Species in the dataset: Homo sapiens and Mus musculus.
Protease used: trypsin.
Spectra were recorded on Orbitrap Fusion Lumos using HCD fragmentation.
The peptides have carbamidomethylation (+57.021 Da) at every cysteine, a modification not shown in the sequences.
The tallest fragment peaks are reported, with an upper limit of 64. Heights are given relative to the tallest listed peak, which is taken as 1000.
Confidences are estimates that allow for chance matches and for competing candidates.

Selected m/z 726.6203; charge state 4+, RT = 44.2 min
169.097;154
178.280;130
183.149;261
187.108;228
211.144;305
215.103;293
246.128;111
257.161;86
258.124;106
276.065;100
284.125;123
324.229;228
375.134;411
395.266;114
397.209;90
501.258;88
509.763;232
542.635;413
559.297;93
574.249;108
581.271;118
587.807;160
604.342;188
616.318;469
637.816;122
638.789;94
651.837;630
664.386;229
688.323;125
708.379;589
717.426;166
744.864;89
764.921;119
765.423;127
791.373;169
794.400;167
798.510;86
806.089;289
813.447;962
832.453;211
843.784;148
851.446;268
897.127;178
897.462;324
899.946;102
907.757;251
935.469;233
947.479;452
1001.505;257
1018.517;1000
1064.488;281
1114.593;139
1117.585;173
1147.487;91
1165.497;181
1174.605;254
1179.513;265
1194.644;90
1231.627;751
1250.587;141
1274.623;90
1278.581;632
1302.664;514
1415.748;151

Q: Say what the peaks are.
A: 183.149: int LP-CO, 187.108: a2+, 211.144: int LP, 215.103: b2+, 276.065: int DC, 324.229: int LPL, 375.134: b3+, 395.266: int PLLA, 509.763: y9++, 542.635: y16+++, 559.297: y10++, 574.249: b10-H2O++, 587.807: y11++, 604.342: y5+, 616.318: y12++, 651.837: y13++, 688.323: b12++, 708.379: y14++, 717.426: y6+, 744.864: b13++, 764.921: y15++, 765.423: y15++ M+1, 806.089: y23+++, 813.447: y16++, 832.453: y7+, 843.784: y24+++, 897.127: y25+++, 897.462: y25+++ M+1, 935.469: y26+++, 947.479: y8+, 1018.517: y9+, 1117.585: y10+, 1147.487: b10-H2O+, 1165.497: b10+, 1174.605: y11+, 1231.627: y12+, 1250.587: a11+, 1278.581: b11+, 1302.664: y13+, 1415.748: y14+

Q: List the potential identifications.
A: VDCLSSERMSLPLLAGGVADDINTNKK
Confidence in the match: almost certain
Competing matches: none

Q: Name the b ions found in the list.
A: b2, b3, b10, b11, b12 and b13.